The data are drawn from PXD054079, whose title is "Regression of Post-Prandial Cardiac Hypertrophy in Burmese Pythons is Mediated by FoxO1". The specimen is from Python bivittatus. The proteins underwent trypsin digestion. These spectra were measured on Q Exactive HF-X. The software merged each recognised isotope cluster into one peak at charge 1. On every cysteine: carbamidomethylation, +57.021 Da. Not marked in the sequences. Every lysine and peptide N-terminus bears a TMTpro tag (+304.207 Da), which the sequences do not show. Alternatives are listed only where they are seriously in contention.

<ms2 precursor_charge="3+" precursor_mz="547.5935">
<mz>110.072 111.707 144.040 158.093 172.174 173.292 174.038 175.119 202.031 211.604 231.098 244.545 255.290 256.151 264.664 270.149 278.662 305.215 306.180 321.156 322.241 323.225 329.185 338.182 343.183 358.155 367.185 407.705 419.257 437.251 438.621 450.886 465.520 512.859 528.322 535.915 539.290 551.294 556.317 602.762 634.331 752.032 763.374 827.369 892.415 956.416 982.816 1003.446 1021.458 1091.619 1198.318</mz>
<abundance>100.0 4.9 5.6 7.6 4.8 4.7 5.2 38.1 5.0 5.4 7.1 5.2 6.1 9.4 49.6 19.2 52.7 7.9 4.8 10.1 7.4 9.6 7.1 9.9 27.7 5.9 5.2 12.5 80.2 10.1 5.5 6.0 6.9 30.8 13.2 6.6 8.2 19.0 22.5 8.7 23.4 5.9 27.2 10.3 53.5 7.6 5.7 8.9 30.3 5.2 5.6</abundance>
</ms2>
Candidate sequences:
1) NHEEEM(+15.99)NVYR	very high, 99%
Chemical formula: C62[13C]7H106N18[15N]2O24S
Calculated mass: 1639.7585 Da
Explained intensity: 71%
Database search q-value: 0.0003
Order not fixed by the main ion series: E5-M6
Assigned peaks: {"110.072": "imm(H)", "158.093": "y1-NH3", "175.119": "y1", "270.149": "b2-NH3²⁺", "278.662": "b2²⁺", "305.215": "whole tag", "321.156": "y2-NH3", "338.182": "y2", "343.183": "b3²⁺", "407.705": "b4²⁺", "419.257": "b1", "437.251": "y3", "528.322": "a2", "539.290": "b2-NH3", "551.294": "y4", "556.317": "b2", "602.762": "b7²⁺", "634.331": "y5-CH4SO", "763.374": "y6-CH4SO", "827.369": "y6", "892.415": "y7-CH4SO", "956.416": "y7", "1021.458": "y8-CH4SO"}